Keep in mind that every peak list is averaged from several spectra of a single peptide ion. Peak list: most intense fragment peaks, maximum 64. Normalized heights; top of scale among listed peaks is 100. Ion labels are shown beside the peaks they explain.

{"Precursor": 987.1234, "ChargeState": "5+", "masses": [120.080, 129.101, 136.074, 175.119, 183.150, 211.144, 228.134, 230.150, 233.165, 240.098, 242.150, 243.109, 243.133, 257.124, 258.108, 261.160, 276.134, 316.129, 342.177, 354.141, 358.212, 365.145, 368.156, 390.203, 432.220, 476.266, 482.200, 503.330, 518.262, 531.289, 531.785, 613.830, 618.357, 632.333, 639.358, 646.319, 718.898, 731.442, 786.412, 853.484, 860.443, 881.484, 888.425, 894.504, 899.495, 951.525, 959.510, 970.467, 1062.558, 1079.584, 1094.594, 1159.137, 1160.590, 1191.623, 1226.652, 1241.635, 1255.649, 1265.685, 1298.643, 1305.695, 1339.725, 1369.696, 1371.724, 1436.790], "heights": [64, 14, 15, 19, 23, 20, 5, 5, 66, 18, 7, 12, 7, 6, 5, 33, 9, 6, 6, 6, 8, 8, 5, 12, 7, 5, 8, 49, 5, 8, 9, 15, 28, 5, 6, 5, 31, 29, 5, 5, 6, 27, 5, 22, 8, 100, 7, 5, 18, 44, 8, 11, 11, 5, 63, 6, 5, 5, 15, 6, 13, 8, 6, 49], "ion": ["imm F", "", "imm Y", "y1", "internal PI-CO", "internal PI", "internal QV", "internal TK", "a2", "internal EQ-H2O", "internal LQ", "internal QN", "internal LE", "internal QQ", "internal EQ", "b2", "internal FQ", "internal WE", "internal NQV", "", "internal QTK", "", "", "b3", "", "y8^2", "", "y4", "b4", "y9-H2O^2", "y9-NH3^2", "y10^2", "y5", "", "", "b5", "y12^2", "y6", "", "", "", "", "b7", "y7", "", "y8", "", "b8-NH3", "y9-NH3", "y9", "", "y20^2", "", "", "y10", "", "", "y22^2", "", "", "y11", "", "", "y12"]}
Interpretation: FLEQQNQVLQTKWELLQQM[Oxidation]NVGTRPINLEPIFQGYIDSLKR
Match confidence: strong
PTMs: oxidation on M19
Molecular formula: C222H352N60O65S
Intensity explained: 82%
Bond coverage: 17 of 40
Protein match: Keratin, type II cytoskeletal 2 epidermal (KRT2, P35908)
Residues the ladder does not order: F1-L2, N6-Q7, V8-M19, N20-V21, G22-E29, S38-K40

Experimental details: Sample species: Homo sapiens. Fragmentation was done with HCD.